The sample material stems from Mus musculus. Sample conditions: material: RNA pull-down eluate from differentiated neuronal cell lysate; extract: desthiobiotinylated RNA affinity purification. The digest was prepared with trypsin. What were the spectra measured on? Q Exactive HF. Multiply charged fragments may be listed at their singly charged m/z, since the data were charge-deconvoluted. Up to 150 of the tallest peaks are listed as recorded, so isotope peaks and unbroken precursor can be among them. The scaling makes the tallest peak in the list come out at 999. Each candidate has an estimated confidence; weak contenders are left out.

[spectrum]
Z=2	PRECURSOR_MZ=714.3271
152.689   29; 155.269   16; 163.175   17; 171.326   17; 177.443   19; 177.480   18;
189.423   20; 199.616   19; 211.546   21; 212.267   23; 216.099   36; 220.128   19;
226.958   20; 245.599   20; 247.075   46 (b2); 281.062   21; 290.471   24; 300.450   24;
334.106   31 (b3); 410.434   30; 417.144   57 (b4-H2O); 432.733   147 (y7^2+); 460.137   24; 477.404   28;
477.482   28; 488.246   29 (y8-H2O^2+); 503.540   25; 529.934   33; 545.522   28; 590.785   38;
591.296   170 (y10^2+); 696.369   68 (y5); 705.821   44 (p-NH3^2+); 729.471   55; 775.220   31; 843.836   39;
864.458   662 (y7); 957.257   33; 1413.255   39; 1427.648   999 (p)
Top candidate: MDSTEPAYSEK(+14.02)R
Est. probability: 0.25
Other possibilities: MDSTEPAYSE(+14.02)KR, probability 0.10; none of these, probability 0.65